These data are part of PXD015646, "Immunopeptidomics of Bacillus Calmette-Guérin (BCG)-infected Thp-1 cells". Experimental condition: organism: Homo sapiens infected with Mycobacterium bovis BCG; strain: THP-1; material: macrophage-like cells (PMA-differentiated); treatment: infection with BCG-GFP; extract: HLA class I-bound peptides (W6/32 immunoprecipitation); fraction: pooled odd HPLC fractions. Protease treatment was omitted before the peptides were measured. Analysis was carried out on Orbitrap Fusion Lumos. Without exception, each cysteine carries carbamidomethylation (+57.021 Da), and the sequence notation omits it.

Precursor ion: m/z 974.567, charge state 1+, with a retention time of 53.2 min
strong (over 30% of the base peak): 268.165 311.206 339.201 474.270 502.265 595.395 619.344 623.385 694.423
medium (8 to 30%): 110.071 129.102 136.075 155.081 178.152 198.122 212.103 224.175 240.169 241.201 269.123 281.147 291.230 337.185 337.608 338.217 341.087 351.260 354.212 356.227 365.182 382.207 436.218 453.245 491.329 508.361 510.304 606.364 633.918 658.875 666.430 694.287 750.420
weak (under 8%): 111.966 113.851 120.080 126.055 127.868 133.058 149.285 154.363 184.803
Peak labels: immonium Y = 136.075, int PGI = 268.165, int NPG = 269.123, y2 = 281.147, int PGIA = 339.201, b3 = 356.227, int LNPG = 382.207, int PGIAY = 502.265, b5 = 510.304, a6 = 595.395, b6-NH3 = 606.364, y6 = 619.344, b6 = 623.385, a7 = 666.430, b7 = 694.423
Suggested sequence: KLNPGIAYV, probability 0.99
Modifications: none | Chemical formula: C46H75N11O12 | Share of listed intensity explained: 52% | Bonds covered: 4 of 8 | Protein match: TBC1 domain family member 13 (TBC1D13, Q9NVG8) | Neutral mass: 973.560 Da